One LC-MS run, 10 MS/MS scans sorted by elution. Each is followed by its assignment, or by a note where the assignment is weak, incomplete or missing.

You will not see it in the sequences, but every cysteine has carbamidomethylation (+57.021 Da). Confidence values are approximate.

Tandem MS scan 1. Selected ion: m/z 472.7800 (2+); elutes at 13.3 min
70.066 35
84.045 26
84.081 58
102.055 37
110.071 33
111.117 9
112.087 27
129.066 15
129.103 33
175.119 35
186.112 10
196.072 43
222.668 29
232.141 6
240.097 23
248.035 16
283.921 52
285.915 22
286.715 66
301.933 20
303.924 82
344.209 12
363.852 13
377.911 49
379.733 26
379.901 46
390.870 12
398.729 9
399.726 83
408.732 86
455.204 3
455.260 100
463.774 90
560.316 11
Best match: TLIGQLSGR
Match confidence: low
Fragment annotation: parent-18^2 at 463.77; y1 at 175.12; imm R-17 at 112.09; imm Q-17 at 84.05; y5 at 560.32; y2 at 232.14

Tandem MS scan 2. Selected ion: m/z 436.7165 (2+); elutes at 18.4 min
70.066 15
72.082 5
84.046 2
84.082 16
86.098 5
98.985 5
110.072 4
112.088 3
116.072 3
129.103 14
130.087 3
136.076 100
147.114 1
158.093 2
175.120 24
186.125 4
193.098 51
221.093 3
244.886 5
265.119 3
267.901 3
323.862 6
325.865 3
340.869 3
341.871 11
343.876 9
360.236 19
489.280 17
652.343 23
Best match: GYYEGKR
Match confidence: medium
Fragment annotation: imm Y at 136.08; a2 at 193.10; y1 at 175.12; y5 at 652.34; y3 at 360.24; y4 at 489.28; imm K-17 at 84.08; internal-GK at 186.13; b2 at 221.09; imm R-17 at 112.09; imm E-18 at 84.05; y1-17 at 158.09

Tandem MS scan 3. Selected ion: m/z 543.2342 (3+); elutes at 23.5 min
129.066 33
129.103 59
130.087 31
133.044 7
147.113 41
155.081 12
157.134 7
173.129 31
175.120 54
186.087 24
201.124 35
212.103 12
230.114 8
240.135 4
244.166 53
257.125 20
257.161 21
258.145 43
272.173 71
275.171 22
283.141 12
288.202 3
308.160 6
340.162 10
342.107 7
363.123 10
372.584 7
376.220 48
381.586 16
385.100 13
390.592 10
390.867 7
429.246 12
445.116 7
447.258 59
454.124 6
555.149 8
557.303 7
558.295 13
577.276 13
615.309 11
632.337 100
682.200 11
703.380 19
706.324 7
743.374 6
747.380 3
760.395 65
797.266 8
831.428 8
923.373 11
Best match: no peptide assigned

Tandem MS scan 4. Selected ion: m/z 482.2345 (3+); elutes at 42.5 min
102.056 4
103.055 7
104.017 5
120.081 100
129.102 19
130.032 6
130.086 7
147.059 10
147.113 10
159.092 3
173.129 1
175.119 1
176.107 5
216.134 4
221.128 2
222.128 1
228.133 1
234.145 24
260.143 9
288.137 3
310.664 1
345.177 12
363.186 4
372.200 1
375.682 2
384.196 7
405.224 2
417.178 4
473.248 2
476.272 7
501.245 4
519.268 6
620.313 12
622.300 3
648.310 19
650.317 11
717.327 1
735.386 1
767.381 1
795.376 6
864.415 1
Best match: unknown

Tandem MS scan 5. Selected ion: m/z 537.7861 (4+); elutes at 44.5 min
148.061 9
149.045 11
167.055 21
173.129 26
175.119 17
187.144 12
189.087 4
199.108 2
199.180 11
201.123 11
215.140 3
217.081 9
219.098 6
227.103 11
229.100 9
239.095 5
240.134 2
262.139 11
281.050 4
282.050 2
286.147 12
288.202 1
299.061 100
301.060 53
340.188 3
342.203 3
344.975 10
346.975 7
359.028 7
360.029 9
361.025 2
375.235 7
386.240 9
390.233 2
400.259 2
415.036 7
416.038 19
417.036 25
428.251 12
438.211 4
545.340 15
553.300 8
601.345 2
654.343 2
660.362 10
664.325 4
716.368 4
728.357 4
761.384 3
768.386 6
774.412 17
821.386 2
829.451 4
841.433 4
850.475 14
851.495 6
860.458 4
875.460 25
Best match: unassigned

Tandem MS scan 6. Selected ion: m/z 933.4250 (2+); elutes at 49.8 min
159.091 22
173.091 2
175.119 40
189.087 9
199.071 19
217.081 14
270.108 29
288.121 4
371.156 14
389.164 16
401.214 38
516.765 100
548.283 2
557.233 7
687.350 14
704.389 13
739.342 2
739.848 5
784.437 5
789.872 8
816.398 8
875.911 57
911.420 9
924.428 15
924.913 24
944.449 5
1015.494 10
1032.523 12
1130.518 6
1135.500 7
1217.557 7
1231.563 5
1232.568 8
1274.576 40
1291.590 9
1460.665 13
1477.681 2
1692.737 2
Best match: DTATWGSDAQEFRPER
Match confidence: high
Mods: none
Fragment annotation: y8^2 at 516.77; y15^2 at 875.91; y1 at 175.12; y11-17 at 1274.58; y3 at 401.21; b3-18 at 270.11; parent-17^2 at 924.91; imm W at 159.09; b2-18 at 199.07; b4 at 389.16; parent-18^2 at 924.43; b4-18 at 371.16; b2 at 217.08; y5-17 at 687.35; y5 at 704.39; y12-17 at 1460.67; y8 at 1032.52; y8-17 at 1015.49; a2 at 189.09; y11 at 1291.59; y13^2 at 789.87; y6-17 at 816.40; b5-18 at 557.23; y10-17 at 1217.56; y9-17 at 1130.52; y7-17 at 944.45; b3 at 288.12; y12 at 1477.68; internal-TA at 173.09; y12^2 at 739.34

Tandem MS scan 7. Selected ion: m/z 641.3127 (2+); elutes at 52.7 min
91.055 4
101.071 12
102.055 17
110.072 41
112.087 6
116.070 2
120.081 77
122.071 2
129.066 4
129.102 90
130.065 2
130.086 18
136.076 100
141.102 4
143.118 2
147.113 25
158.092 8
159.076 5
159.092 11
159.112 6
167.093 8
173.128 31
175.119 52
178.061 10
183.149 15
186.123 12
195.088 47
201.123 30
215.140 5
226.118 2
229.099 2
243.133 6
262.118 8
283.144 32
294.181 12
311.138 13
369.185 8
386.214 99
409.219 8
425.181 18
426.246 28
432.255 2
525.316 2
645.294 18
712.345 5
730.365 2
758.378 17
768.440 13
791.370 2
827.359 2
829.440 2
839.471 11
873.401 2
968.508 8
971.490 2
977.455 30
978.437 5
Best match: YFNVIGSDPGGR
Match confidence: low
Fragment annotation: imm Y at 136.08; y4 at 386.21; imm F at 120.08; y1 at 175.12; a2 at 283.14; b3 at 425.18; y7 at 645.29; y8 at 758.38; b2 at 311.14; internal-FN at 262.12; y1-17 at 158.09; y4-17 at 369.19; imm R-17 at 112.09; y10 at 971.49
Probable second peptide in the scan: SILEAGSVVPPGR (2+, m/z 641.36): b2 at 201.12; y4 at 426.25; y5 at 525.32; y8 at 768.44; y9 at 839.47; y10 at 968.51

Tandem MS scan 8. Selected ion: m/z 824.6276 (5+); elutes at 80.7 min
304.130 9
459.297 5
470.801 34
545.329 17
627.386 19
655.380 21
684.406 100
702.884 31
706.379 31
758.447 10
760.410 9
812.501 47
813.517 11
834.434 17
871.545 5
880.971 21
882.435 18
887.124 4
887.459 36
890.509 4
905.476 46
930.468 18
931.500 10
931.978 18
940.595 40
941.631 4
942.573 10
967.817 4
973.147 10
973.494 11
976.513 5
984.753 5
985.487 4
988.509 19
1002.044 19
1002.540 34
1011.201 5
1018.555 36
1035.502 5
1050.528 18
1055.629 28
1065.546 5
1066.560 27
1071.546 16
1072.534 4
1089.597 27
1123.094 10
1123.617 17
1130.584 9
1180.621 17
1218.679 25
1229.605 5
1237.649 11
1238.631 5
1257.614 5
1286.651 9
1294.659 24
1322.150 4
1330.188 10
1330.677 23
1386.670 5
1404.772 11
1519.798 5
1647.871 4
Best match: no confident match

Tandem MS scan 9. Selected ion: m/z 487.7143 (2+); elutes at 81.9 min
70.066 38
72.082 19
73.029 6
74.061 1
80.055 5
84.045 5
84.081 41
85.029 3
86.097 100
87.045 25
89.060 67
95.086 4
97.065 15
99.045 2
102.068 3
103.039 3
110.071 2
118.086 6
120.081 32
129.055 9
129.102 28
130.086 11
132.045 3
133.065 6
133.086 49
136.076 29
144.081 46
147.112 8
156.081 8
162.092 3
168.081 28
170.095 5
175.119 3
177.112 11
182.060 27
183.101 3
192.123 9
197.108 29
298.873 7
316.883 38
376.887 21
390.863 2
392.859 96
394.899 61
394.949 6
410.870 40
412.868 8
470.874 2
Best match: no reliable match

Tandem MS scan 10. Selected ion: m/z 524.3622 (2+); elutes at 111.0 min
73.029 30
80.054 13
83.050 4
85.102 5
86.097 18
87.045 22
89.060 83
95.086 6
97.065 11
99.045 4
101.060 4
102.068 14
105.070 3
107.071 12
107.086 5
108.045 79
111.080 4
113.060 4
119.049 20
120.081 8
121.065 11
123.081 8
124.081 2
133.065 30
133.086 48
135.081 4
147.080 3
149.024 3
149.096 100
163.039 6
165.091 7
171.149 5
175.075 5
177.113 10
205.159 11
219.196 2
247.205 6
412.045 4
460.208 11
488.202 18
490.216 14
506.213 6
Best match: unknown

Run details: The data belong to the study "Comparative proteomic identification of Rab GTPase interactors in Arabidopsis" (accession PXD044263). Species of origin: Arabidopsis thaliana. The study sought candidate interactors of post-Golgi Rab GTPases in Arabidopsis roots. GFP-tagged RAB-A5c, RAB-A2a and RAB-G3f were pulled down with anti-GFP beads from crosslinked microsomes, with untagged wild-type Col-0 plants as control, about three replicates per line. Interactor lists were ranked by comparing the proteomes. Conditions of this sample: strain: Col-0; material: roots; treatment: naphthyl acetic acid; dose: 5 µM; time: 3 days after treatment (17 days growth); medium: 0.3x Murashige and Skoog, 1% sucrose, liquid; extract: anti-GFP co-immunoprecipitation of crosslinked microsomes. Digestion enzyme: trypsin. Spectra from Q Exactive.